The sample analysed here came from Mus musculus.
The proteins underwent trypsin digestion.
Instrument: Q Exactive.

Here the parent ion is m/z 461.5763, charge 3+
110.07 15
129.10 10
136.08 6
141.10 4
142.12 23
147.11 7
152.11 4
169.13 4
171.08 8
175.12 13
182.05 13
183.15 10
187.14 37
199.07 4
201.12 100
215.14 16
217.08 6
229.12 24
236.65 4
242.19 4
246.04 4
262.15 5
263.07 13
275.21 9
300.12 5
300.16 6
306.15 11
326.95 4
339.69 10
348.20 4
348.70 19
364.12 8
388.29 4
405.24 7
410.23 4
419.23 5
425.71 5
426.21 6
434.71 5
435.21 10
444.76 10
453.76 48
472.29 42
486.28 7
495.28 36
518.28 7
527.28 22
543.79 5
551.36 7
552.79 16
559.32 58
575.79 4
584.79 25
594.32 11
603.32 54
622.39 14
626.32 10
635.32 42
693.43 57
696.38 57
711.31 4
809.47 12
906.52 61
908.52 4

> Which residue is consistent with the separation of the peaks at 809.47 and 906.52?
The two peaks differ by 97.05; this matches proline (P), residue mass 97.05.

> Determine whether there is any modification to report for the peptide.
Yes. To report: oxidation on M4.

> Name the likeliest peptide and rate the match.
ITDM(ox)PLHSPLSR, 99%

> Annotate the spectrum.
110.07 [immonium H], 175.12 [y1], 187.14 [a2], 199.07 [int(TD-H2O)], 201.12 [int(LS)], 215.14 [b2], 217.08 [int(TD)], 236.65 [y4(2+)], 262.15 [y2], 263.07 [int(DM(ox))], 339.69 [y6-H2O(2+)], 348.20 [int(PLH)], 348.70 [y6(2+)], 364.12 [int(TDM(ox))], 405.24 [y7(2+)], 444.76 [y8-H2O(2+)], 453.76 [y8(2+)], 472.29 [y4], 495.28 [y9-CH4SO(2+)], 518.28 [y9-H2O(2+)], 527.28 [y9(2+)], 552.79 [y10-CH4SO(2+)], 559.32 [y5], 575.79 [y10-H2O(2+)], 584.79 [y10(2+)], 603.32 [y11-CH4SO(2+)], 626.32 [y11-H2O(2+)], 635.32 [y11(2+)], 696.38 [y6], 809.47 [y7], 906.52 [y8]